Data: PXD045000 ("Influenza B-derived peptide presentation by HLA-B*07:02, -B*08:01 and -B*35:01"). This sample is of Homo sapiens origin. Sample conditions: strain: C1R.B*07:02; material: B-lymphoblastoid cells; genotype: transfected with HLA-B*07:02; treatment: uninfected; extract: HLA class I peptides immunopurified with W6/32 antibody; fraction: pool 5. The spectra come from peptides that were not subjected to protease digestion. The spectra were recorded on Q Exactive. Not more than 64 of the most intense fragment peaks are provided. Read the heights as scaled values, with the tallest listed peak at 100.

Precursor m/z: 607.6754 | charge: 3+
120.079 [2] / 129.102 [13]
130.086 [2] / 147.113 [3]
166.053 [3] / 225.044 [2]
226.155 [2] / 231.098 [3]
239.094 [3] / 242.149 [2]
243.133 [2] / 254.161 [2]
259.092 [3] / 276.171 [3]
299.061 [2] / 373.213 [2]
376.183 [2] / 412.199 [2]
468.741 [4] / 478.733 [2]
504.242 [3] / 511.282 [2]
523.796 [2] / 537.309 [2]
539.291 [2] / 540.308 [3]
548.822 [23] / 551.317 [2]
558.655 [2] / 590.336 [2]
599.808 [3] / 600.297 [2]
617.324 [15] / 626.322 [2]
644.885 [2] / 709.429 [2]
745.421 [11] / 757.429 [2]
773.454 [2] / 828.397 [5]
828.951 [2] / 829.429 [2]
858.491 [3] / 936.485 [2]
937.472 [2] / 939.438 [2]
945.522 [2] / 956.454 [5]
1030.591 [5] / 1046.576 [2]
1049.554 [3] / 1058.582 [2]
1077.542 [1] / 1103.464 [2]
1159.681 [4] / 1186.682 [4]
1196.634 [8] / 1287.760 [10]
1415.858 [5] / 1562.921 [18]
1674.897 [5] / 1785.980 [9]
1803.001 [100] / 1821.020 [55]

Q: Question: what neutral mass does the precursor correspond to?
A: 1820.004 Da, calculated as (m/z − 1.00728) × 3.

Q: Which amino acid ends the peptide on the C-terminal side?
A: Lysine, written K.

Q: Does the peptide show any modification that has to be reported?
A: No, there is none to report.

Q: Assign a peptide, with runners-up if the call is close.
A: EEFKKLTSIKIQNDK
How sure: 0.99

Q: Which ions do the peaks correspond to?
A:
1821.020  prec
1562.921  y13
617.324  y5
129.102  y1-18
745.421  y6
1287.760  y11
1674.897  b14
1415.858  y12
1159.681  y10
1186.682  b10-18
231.098  a2
259.092  b2
147.113  y1
504.242  y4
828.951  b14-18(2+)
1046.576  y9
120.079  immonium F
600.297  y5-17
523.796  y9(2+)
373.213  y6(2+)
1058.582  b9-18
773.454  y13-17(2+)
757.429  b6-18
130.086  y1-17
376.183  y3

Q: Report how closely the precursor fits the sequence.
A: From the calculated m/z, 607.6754, an error of 0.0 ppm follows.

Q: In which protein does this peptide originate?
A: Receptor-type tyrosine-protein phosphatase alpha (PTPRA, P18433), residues 535 to 549.